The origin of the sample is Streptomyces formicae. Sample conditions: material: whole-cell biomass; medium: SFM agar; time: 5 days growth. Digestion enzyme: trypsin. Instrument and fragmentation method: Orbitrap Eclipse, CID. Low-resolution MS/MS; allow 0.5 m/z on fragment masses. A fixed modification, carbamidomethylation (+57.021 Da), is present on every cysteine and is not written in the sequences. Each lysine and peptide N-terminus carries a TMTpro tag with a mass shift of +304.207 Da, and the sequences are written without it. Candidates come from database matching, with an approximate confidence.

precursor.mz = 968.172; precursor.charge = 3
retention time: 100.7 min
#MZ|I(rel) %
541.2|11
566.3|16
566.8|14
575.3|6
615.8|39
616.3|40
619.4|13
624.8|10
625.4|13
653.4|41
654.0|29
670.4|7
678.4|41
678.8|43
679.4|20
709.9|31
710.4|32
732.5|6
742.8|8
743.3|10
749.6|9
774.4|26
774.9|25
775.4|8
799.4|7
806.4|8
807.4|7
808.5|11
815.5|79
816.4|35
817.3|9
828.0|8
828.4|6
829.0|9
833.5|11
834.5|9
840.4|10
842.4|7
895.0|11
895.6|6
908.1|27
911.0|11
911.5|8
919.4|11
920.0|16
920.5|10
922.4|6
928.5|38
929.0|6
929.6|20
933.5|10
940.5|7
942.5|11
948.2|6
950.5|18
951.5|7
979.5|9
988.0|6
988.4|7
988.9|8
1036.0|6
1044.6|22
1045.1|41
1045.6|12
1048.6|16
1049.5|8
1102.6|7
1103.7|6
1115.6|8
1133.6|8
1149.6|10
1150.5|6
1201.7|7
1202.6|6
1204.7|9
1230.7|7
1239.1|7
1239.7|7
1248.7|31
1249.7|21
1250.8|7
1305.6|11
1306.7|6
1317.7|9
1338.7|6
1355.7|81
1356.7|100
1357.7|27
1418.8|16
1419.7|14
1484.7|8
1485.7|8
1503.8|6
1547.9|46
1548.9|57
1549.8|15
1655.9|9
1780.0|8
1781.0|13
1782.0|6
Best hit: TDDIGLETVGLEPGSWLPVDESLR
How sure: 99%
Other candidates: nothing close
Mods: only the fixed ones
Chemical formula: C122[13C]7H205N29[15N]2O44
Calculated monoisotopic mass: 2901.4932 Da
Share of listed intensity explained: 43%
Bond coverage: 13 of 23
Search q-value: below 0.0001
Observed mass: 2901.494 Da
Explained peaks: 619.4 -> y5, 815.5 -> y7, 928.5 -> y8, 1201.7 -> y10, 1355.7 -> y12, 678.8 -> y12(2+), 1484.7 -> y13, 743.3 -> y13(2+), 799.4 -> y14(2+), 828.0 -> y15(2+), 806.4 -> b5, 919.4 -> b6, 1048.6 -> b7, 1149.6 -> b8, 1248.7 -> b9, 1305.6 -> b10, 653.4 -> b10(2+), 1418.8 -> b11, 709.9 -> b11(2+), 1547.9 -> b12, 774.4 -> b12(2+), 895.0 -> b15(2+), 988.0 -> b16(2+), 1044.6 -> b17(2+), 911.5 -> y8-NH3, 1338.7 -> y12-NH3, 1230.7 -> b9-H2O, 842.4 -> b14-H2O(2+), 1133.6 -> b19-H2O(2+), 816.4 -> y7 isotope, 1049.5 -> b7 isotope, 1150.5 -> b8 isotope, 1202.6 -> y10 isotope, 1249.7 -> b9 isotope, 1306.7 -> b10 isotope, 1419.7 -> b11 isotope, 1485.7 -> y13 isotope